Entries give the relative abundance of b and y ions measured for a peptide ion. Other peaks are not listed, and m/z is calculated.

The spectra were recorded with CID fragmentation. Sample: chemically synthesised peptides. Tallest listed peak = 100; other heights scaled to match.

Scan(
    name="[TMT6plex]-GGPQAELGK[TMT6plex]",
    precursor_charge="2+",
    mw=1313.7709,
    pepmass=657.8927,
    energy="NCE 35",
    mz=[287.192, 344.213, 376.276, 433.297, 437.763, 441.266, 486.290, 514.801, 546.381, 569.324, 640.362, 675.424, 746.461, 769.404, 874.520, 882.488, 939.510, 971.572, 1028.594],
    intensity=[20, 26, 28, 75, 1, 4, 4, 5, 100, 48, 65, 46, 46, 94, 8, 42, 23, 37, 28],
    ion=["b1+", "b2+", "y1+", "y2+", "y6++", "b3+", "y7++", "y8++", "y3+", "b4+", "b5+", "y4+", "y5+", "b6+", "y6+", "b7+", "b8+", "y7+", "y8+"]
)

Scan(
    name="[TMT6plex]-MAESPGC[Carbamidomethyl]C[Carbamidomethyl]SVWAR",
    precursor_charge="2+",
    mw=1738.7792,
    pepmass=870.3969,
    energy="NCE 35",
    mz=[361.211, 389.687, 432.248, 531.304, 546.739, 561.290, 618.336, 648.322, 654.777, 690.295, 745.375, 778.366, 802.397, 938.397, 962.427, 995.419, 1092.471, 1122.458, 1179.503, 1209.490, 1308.546, 1379.583, 1494.638, 1565.675],
    intensity=[33, 2, 38, 6, 3, 100, 13, 71, 2, 3, 8, 9, 6, 8, 11, 13, 90, 6, 78, 12, 48, 39, 8, 10],
    ion=["b1+", "y6++", "b2+", "y4+", "y9++", "b3+", "y5+", "b4+", "y11++", "y12++", "b5+", "y6+", "b6+", "y7+", "b7+", "y8+", "y9+", "b8+", "y10+", "b9+", "y11+", "y12+", "b11+", "b12+"]
)

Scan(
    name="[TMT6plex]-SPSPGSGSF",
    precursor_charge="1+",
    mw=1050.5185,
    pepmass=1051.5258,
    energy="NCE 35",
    mz=[317.202, 414.255, 501.287, 551.246, 598.340, 638.278, 655.361, 735.331, 742.393, 799.415, 886.447],
    intensity=[7, 2, 40, 100, 1, 7, 9, 70, 19, 16, 33],
    ion=["b1+", "b2+", "b3+", "y6+", "b4+", "y7+", "b5+", "y8+", "b6+", "b7+", "b8+"]
)

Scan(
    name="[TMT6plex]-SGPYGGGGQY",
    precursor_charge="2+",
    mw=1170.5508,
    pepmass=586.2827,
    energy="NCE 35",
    mz=[182.081, 310.140, 317.202, 367.161, 374.224, 424.183, 471.276, 481.204, 538.226, 634.340, 691.361, 748.383, 798.342, 805.404, 855.363, 862.426, 990.484],
    intensity=[7, 6, 4, 6, 8, 8, 2, 12, 51, 100, 28, 38, 4, 45, 3, 20, 38],
    ion=["y1+", "y2+", "b1+", "y3+", "b2+", "y4+", "b3+", "y5+", "y6+", "b4+", "b5+", "b6+", "y8+", "b7+", "y9+", "b8+", "b9+"]
)

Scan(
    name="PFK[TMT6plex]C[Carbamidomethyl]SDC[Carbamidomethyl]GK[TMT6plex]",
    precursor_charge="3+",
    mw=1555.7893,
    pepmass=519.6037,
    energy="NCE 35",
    mz=[217.152, 245.128, 297.168, 301.697, 354.681, 376.276, 381.712, 398.197, 425.228, 433.297, 478.212, 482.742, 562.757, 591.268, 593.328, 602.386, 656.841, 708.355, 730.376, 762.417, 795.387, 849.449, 955.417, 964.476],
    intensity=[14, 9, 14, 27, 1, 38, 21, 2, 13, 58, 20, 100, 15, 18, 71, 21, 74, 30, 17, 2, 17, 2, 2, 4],
    ion=["y2++", "b2+", "y3++", "b3++", "y4++", "y1+", "b4++", "y5++", "b5++", "y2+", "y6++", "b6++", "b7++", "b8++", "y3+", "b3+", "y7++", "y4+", "y8++", "b4+", "y5+", "b5+", "y6+", "b6+"]
)

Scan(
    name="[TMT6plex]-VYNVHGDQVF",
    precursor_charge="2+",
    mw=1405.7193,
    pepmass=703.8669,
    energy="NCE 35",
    mz=[329.239, 421.740, 450.250, 492.302, 508.240, 571.793, 606.345, 621.327, 705.413, 842.472, 899.494, 1014.521, 1078.495],
    intensity=[2, 6, 4, 2, 21, 100, 12, 83, 3, 20, 3, 7, 1],
    ion=["b1+", "b5++", "b6++", "b2+", "y4+", "b8++", "b3+", "b9++", "b4+", "b5+", "b6+", "b7+", "y9+"]
)

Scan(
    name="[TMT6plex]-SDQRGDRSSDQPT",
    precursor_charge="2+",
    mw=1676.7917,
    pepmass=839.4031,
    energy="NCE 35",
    mz=[345.177, 432.229, 444.722, 566.289, 609.805, 623.792, 667.318, 681.306, 716.389, 731.348, 773.410, 779.874, 790.369, 888.437, 905.396, 962.417, 1044.538, 1131.570, 1218.602, 1246.577, 1333.629, 1361.604],
    intensity=[5, 43, 2, 1, 6, 55, 100, 5, 2, 8, 4, 2, 34, 21, 1, 4, 2, 1, 2, 14, 7, 1],
    ion=["y3+", "b2+", "b6++", "b8++", "b9++", "y11++", "b10++", "y12++", "b4+", "b11++", "b5+", "b12++", "y7+", "b6+", "y8+", "y9+", "b7+", "b8+", "b9+", "y11+", "b10+", "y12+"]
)

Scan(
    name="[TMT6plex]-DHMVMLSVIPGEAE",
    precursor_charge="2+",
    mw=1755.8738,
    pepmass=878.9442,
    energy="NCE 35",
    mz=[345.197, 502.214, 522.264, 571.799, 613.297, 615.298, 628.341, 676.867, 706.849, 712.365, 769.899, 801.399, 805.418, 843.405, 956.490, 1043.521, 1045.523, 1142.590, 1255.674],
    intensity=[2, 65, 2, 2, 1, 14, 7, 2, 1, 5, 8, 2, 12, 4, 8, 3, 1, 13, 100],
    ion=["b1+", "y5+", "b7++", "b8++", "b3+", "y6+", "b9++", "b10++", "y13++", "b4+", "b12++", "y8+", "b13++", "b5+", "b6+", "b7+", "y10+", "b8+", "b9+"]
)